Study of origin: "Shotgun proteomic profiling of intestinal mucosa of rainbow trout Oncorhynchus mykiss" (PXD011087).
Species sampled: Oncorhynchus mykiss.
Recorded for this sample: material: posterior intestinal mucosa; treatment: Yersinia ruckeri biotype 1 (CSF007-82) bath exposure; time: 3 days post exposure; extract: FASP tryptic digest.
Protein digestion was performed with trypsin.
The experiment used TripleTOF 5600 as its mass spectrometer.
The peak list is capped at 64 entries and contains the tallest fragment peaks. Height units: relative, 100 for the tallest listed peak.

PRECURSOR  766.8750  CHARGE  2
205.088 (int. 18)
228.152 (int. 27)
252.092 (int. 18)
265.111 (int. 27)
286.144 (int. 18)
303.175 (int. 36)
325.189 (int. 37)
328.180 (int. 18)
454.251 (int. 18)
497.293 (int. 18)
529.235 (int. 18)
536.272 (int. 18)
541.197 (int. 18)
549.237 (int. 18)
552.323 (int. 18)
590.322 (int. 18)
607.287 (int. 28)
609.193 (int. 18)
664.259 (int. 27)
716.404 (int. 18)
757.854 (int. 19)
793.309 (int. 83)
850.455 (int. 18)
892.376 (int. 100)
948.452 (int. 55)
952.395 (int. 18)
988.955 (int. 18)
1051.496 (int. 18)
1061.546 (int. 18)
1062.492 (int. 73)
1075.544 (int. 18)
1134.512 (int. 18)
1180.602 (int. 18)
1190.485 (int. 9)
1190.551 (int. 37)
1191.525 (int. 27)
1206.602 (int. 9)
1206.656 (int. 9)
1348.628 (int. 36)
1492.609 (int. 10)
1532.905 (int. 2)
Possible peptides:
* ALGTQGIVEDMDQR (99%)
Calculated mass: 1531.7301 Da | Precursor mass error: +3.5 ppm | Share of listed intensity explained: 46% | From protein: UDP-N-acetylhexosamine pyrophosphorylase (LOC110524574, A0A8C7PQ31) | Protein positions: 230-243 | Organism: Oncorhynchus mykiss | Precursor neutral mass: 1531.735 Da
Peak annotations:
* 286.144 = y2-17
* 303.175 = y2
* 325.189 = b4-18
* 549.237 = y4
* 664.259 = y5
* 757.854 = precursor-18(2+)
* 793.309 = y6
* 892.376 = y7
* 1062.492 = y9
* 1190.551 = y10
* 1348.628 = y12